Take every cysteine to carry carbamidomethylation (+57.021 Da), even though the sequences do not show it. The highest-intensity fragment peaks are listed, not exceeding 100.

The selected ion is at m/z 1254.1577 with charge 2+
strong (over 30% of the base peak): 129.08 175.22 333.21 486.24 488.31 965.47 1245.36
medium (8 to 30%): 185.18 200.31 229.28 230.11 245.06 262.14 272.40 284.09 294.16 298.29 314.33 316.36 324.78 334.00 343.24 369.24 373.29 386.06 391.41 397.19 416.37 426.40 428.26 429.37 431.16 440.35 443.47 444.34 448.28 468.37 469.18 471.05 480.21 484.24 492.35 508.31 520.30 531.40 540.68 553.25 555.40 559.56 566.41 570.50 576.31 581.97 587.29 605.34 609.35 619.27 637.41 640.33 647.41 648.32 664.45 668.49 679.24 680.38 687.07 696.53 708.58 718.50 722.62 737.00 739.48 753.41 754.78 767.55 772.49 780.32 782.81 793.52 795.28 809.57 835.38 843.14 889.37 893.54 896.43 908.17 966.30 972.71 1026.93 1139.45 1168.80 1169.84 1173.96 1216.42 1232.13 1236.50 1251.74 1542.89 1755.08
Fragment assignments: 175.22 = y1; 229.28 = b2; 262.14 = y2; 333.21 = y3; 431.16 = y4-17; 448.28 = y4; 468.37 = b4-18; 469.18 = b4-17; 486.24 = b4; 555.40 = a5; 566.41 = b5-17; 576.31 = y5; 637.41 = b6-17; 647.41 = y6; 648.32 = y6 iso1; 753.41 = b7; 835.38 = b8-17; 965.47 = b9; 966.30 = b9 iso1; 972.71 = y9; 1168.80 = y22(2+); 1245.36 = precursor-18(2+); 1542.89 = y14; 1755.08 = y16
Leading candidate: (+42.01)-EGTRPAVVIPTNEELVIAQDASR
Certainty: 80%
Other possibilities: none close

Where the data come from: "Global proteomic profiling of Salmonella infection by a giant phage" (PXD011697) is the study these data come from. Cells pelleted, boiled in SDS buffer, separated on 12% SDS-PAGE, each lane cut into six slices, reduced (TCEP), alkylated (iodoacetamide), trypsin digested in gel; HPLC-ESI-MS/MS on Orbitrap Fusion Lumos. Digest: trypsin. Acquisition instrument: Orbitrap Fusion Lumos. MS2 resolution: low (0.5 m/z tolerance).